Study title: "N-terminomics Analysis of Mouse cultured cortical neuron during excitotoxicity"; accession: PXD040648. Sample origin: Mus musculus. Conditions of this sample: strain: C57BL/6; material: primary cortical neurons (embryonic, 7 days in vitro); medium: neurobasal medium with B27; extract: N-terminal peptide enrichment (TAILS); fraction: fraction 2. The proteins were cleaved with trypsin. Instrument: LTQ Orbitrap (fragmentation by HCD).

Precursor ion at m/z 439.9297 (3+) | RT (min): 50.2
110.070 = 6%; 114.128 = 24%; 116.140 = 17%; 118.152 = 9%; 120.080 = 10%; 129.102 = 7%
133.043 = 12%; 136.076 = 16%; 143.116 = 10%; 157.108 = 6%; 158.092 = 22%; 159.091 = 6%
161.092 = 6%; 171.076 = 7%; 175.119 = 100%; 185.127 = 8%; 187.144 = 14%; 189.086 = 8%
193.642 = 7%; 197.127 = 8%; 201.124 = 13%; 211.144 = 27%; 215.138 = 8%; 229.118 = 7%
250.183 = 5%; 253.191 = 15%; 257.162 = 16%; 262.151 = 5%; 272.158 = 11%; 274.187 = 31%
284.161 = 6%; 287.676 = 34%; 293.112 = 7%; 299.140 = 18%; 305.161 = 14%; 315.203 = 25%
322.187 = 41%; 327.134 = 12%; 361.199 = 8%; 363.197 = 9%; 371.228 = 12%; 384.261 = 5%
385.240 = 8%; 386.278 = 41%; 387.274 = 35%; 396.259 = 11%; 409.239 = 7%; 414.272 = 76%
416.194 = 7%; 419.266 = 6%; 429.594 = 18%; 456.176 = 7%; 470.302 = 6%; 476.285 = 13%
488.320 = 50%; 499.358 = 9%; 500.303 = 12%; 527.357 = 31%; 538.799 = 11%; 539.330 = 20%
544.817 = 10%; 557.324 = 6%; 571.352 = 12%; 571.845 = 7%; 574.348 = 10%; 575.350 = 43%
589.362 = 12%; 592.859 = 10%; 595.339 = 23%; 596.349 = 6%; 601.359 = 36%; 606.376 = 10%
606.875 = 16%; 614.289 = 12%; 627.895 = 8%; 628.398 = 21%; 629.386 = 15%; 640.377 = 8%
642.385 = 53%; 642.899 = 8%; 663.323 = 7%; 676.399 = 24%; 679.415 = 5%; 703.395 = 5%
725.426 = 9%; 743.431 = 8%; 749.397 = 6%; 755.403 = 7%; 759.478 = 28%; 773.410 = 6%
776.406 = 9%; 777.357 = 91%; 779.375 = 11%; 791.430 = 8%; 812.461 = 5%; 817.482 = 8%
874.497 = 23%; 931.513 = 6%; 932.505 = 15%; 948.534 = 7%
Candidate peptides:
1. AK(me2)SVIDTSTIVR (highly likely, 85%)
Calculated mass: 1316.7664 Da; Precursor mass error: +0.7 ppm; Backbone bonds with an ion: 9 of 11; Organism: Mus musculus
Peak identities: 175.12 y1; 414.27 b4; 642.39 b6; 488.32 y4; 575.35 y5; 386.28 a4; 387.27 y3; 274.19 y2; 527.36 b5; 211.14 b2-NH3; 315.20 b3; 676.40 y6; 158.09 y1-NH3; 257.16 y2-NH3; 396.26 b4-H2O; 725.43 b7-H2O; 499.36 a5; 791.43 y7; 743.43 b7; 157.11 y1-H2O; 773.41 y7-H2O; 931.51 b9; 812.46 b8-H2O